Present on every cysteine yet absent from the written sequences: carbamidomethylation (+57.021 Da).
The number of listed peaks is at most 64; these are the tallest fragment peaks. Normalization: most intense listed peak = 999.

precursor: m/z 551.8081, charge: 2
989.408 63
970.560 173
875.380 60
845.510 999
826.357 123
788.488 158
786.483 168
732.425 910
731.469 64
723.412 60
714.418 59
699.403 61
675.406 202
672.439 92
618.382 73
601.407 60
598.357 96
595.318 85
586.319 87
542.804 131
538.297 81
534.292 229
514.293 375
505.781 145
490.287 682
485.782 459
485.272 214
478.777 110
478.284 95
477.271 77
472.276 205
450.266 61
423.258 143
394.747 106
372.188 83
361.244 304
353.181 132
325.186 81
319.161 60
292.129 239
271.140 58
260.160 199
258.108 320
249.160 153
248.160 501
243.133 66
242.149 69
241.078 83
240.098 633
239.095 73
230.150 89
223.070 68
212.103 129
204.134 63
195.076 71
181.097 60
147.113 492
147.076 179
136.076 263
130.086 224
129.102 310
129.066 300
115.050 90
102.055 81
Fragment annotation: a1 at 102.055, y1-H2O at 129.102, y1-NH3 at 130.086, y1 at 147.113, y2-H2O at 230.150, b2-H2O at 240.098, internal QL at 242.149, internal EL at 243.133, y2 at 248.160, b2 at 258.108, b3-H2O at 353.181, y3 at 361.244, internal K[GG]E at 372.188, y6^2 at 423.258, y4-H2O at 472.276, y7-H2O^2 at 478.284, y7-NH3^2 at 478.777, internal LK[GG]E at 485.272, y4 at 490.287, parent-H2O^2 at 542.804, internal K[GG]ELT at 586.319, b4-H2O at 595.318, internal LK[GG]EL at 598.357, y5-H2O at 714.418, y5 at 732.425, y6 at 845.510
Interpretation: EQLK[GG]ELTK
Est. probability: 0.99
PTMs: a diglycine remnant of ubiquitin on K4
Formula: C47H83N13O17
Error: -1.2 ppm
Share of listed intensity explained: 58%
Protein match: 26S proteasome regulatory subunit 10B (Psmc6, P62334)
Position in protein: 31-38
Protein's organism: Mus musculus
Order taken from the database: E1-Q2

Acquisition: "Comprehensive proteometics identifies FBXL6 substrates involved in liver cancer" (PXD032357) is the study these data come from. Source species: Mus musculus. Conditions of this sample: material: liver tissue; health: tumour-adjacent tissue. Proteins were subjected to digestion with trypsin. Acquisition details: instrument Orbitrap Fusion, fragmentation HCD.